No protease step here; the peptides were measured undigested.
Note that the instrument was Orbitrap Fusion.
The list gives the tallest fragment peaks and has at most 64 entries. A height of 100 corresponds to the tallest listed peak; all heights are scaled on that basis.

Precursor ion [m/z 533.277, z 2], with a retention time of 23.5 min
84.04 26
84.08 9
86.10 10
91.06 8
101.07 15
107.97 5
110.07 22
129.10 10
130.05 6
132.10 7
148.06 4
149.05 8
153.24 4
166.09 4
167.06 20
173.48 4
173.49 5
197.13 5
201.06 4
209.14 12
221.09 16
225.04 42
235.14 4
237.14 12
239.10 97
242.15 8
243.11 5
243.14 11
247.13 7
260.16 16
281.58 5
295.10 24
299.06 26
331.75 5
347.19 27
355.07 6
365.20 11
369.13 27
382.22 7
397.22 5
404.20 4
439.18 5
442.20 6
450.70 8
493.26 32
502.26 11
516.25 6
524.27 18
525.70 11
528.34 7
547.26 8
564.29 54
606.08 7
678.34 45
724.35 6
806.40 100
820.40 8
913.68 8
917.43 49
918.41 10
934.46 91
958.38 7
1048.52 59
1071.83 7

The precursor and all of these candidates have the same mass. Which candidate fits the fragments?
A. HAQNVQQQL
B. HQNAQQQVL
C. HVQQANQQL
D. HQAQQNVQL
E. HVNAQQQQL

C, namely HVQQANQQL. How many b and y ions does each candidate match? 5 for A, 2 for B, 11 for C, 4 for D and 6 for E.

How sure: very strong, 99%
Fragment ions: b7 = 806.40, b8 = 934.46, b5 = 564.29, b8-NH3 = 917.43, b6 = 678.34, b4 = 493.26, b3-H2O = 347.19, immonium Q-NH3 = 84.04, immonium H = 110.07, precursor-H2O^2 = 524.27, y2 = 260.16, immonium Q = 101.07, a2 = 209.14, b2 = 237.14, b3 = 365.20, y2-NH3 = 243.14, y4 = 502.26, immonium L/I = 86.10, y2-H2O = 242.15, b5-NH3 = 547.26, y1 = 132.10, b4^2 = 247.13, internal NQ = 243.11